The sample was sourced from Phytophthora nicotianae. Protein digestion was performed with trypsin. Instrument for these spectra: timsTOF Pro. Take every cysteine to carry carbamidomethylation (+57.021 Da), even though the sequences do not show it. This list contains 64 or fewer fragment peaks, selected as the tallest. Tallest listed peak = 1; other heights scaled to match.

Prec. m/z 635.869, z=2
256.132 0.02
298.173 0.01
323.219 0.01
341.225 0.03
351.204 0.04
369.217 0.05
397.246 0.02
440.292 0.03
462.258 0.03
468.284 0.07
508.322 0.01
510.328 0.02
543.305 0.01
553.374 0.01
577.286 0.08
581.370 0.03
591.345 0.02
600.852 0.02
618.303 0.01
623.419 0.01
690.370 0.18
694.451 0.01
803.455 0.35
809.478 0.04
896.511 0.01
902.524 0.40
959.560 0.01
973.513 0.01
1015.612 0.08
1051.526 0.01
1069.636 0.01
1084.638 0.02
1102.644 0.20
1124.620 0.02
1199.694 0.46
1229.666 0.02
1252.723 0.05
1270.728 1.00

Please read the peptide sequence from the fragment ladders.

Neutral precursor mass: 1269.723 Da, from m/z 635.869 at charge 2+.

y ladder, starting at 19.018 for water plus a proton, read from the C-terminus:
y? 462.258: +443.240 = a stretch that the mass alone does not identify
y? 577.286: +115.028 = D
y? 690.370: +113.084 = L/I
y? 803.455: +113.085 = L/I
y? 902.524: +99.069 = V
y? 1015.612: +113.088 = L/I
y? 1102.644: +87.032 = S
y? 1199.694: +97.050 = P
Final y -> MH+: 71.04 = A

Start at 1.007 (a proton) and follow the b series from the N-terminus:
b? 256.132: +255.125 = a stretch that the mass alone does not identify
b? 369.217: +113.085 = L/I
b? 468.284: +99.067 = V
b? 581.370: +113.086 = L/I
b? 694.451: +113.081 = L/I
b? 809.478: +115.027 = D
b? 896.511: +87.033 = S
b? 1124.620: +228.109 = a mass that would fit D + L/I, or E + V, or M + P
Subtract the last b ion from the whole peptide (MH+, less water): 128.10 = K

Sequence with mass gaps: APSLVLLDS(228.109 Da)K. L stands for leucine or isoleucine, which have the same mass.

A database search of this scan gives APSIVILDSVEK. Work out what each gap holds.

The gap of 228.109 is VE, calculated 228.111.
Peptide mass: 1269.718 Da (calculated).

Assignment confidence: 99%
Peak labels:
1270.728: prec
1199.694: y11
902.524: y8
803.455: y7
1102.644: y10
690.370: y6
577.286: y5
1015.612: y9
468.284: b5
369.217: b4
351.204: b4-H2O
809.478: b8
581.370: b6
462.258: y4
440.292: a5
510.328: int PSIVI
1124.620: b11
591.345: y11-H2O²⁺
397.246: int PSIV
256.132: b3
1084.638: y10-H2O
896.511: b9
543.305: y10-NH3²⁺
553.374: a6
694.451: b7
623.419: int PSIVIL